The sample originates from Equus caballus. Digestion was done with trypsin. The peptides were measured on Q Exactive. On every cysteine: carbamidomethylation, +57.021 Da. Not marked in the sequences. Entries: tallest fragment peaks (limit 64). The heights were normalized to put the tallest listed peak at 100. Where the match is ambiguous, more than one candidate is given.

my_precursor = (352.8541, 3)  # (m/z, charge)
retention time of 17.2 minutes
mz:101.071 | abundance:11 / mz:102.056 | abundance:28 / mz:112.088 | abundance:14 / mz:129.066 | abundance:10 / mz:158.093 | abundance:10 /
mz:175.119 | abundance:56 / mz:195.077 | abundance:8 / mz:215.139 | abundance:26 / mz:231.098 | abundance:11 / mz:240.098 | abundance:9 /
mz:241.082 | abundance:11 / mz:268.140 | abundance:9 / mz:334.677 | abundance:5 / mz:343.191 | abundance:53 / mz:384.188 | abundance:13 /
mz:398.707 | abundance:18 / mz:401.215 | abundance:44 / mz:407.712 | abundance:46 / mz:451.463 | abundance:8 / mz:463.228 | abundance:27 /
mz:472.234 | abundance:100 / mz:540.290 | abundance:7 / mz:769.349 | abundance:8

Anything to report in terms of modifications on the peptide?
No.

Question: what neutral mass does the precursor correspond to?
1055.540 Da; that is (m/z − 1.00728) times 3.

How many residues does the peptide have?
It contains 8 residues.

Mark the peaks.
y1 175.119, y3 401.215, y5^2 343.191, y6^2 407.712, y7^2 472.234, y1-NH3 158.093, y3-NH3 384.188, y4-NH3 540.290, y5-NH3^2 334.677, y6-H2O^2 398.707, y7-H2O^2 463.228, a2 215.139, imm. Q 101.071, imm. E 102.056, imm. R-NH3 112.088

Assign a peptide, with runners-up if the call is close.
1. LEEQRPER (secure, 99%)

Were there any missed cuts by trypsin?
There are none.

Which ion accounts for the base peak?
The peak at m/z 472.234 belongs to y7^2, i.e. the last 7 residues (EEQRPER), charge 2+.

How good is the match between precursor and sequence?
Calculated m/z: 352.8526; error: +4.3 ppm.

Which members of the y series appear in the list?
y1, y3, y5, y6 and y7.